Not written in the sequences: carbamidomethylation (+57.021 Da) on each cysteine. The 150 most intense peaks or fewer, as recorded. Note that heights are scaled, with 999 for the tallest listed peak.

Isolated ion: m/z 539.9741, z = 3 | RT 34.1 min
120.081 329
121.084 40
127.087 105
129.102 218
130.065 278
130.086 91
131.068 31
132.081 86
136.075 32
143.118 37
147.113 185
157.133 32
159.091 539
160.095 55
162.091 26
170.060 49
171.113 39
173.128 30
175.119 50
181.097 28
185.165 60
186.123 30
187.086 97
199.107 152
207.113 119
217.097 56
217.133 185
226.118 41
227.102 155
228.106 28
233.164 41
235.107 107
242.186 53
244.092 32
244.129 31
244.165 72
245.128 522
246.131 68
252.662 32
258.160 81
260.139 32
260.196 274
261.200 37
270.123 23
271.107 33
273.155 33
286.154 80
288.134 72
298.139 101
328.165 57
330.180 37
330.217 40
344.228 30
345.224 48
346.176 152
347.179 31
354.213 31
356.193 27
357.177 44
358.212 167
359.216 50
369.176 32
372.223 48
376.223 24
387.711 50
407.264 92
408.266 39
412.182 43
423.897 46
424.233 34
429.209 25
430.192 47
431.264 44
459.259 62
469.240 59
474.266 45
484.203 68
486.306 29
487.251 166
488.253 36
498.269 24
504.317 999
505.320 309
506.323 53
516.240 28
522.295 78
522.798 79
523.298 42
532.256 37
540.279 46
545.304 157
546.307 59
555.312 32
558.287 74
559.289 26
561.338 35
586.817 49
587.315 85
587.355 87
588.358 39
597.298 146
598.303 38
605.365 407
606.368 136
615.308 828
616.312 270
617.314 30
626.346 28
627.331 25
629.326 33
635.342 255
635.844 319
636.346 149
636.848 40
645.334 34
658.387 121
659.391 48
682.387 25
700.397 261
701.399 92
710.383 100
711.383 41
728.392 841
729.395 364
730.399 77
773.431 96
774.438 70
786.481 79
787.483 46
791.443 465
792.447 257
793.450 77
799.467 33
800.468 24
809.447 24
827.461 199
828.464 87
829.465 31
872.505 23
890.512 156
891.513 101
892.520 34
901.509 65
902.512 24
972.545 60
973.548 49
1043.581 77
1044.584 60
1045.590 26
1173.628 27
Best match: KGSVDAGIVWTPFIK (0.99)
Elemental formula: C77H120N18O20
Mass error: +4.8 ppm
Intensity explained: 75%
Backbone bonds with an ion: 13 of 14
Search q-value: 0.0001
Precursor neutral mass: 1616.900 Da
Stretches of unproven order: K1-G2
Annotation:
| m/z | ion |
|---|---|
| 120.081 | immonium F |
| 121.084 | immonium F M+1 |
| 129.102 | y_1-18 |
| 130.086 | y_1-17 |
| 143.118 | int(GI-28) |
| 147.113 | y_1 |
| 159.091 | immonium W |
| 160.095 | immonium W M+1 |
| 171.113 | int(GI) |
| 181.097 | int(TP-18) |
| 186.123 | b_2 |
| 199.107 | int(TP) |
| 217.133 | int(PF-28) |
| 242.186 | y_2-18 |
| 244.092 | int(DAG) |
| 244.129 | b_5^2+ |
| 245.128 | int(PF) |
| 246.131 | int(PF) M+1 |
| 252.662 | y_4^2+ |
| 258.160 | int(VW-28) |
| 260.139 | int(WT-28) |
| 260.196 | y_2 |
| 261.200 | y_2 M+1 |
| 270.123 | int(WT-18) |
| 273.155 | b_3 |
| 286.154 | int(VW) |
| 288.134 | int(WT) |
| 328.165 | int(TPF-18) |
| 344.228 | a_4 |
| 346.176 | int(TPF) |
| 347.179 | int(TPF) M+1 |
| 354.213 | b_4-18 |
| 357.177 | int(DAGI) |
| 358.212 | int(PFI) |
| 359.216 | int(PFI) M+1 |
| 372.223 | b_4 |
| 387.711 | y_6-17^2+ |
| 407.264 | y_3 |
| 408.266 | y_3 M+1 |
| 459.259 | int(TPFI) |
| 469.240 | b_5-18 |
| 486.306 | y_4-18 |
| 487.251 | b_5 |
| 488.253 | b_5 M+1 |
| 498.269 | b_10-18^2+ |
| 504.317 | y_4 |
| 505.320 | y_4 M+1 |
| 506.323 | y_4 M+2 |
| 522.295 | y_9-17^2+ |
| 522.798 | y_9-17^2+ M+1 |
| 523.298 | y_9-17^2+ M+2 |
| 532.256 | int(WTPF) |
| 558.287 | b_6 |
| 559.289 | b_6 M+1 |
| 587.315 | a_7 |
| 587.355 | y_5-18 |
| 588.358 | y_5-18 M+1 |
| 597.298 | b_7-18 |
| 598.303 | b_7-18 M+1 |
| 605.365 | y_5 |
| 606.368 | y_5 M+1 |
| 615.308 | b_7 |
| 616.312 | b_7 M+1 |
| 617.314 | b_7 M+2 |
| 700.397 | a_8 |
| 701.399 | a_8 M+1 |
| 710.383 | b_8-18 |
| 711.383 | b_8-18 M+1 |
| 728.392 | b_8 |
| 729.395 | b_8 M+1 |
| 730.399 | b_8 M+2 |
| 773.431 | y_6-18 |
| 774.438 | y_6-18 M+1 |
| 791.443 | y_6 |
| 792.447 | y_6 M+1 |
| 793.450 | y_6 M+2 |
| 799.467 | a_9 |
| 800.468 | a_9 M+1 |
| 809.447 | b_9-18 |
| 827.461 | b_9 |
| 828.464 | b_9 M+1 |
| 829.465 | b_9 M+2 |
| 872.505 | y_7-18 |
| 890.512 | y_7 |
| 891.513 | y_7 M+1 |
| 892.520 | y_7 M+2 |
| 1043.581 | y_9-17 |
| 1044.584 | y_9-17 M+1 |
| 1045.590 | y_9-17 M+2 |

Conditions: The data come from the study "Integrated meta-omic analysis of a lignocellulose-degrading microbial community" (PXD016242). Sample conditions: organism: SEM1b microbial consortium (Ruminiclostridium thermocellum, Coprothermobacter proteolyticus, Methanothermobacter thermautotrophicus and others); material: cells from culture; medium: spruce cellulose medium; time: 13 h. The sample was digested using trypsin. Instrument = Q Exactive; fragmentation = HCD.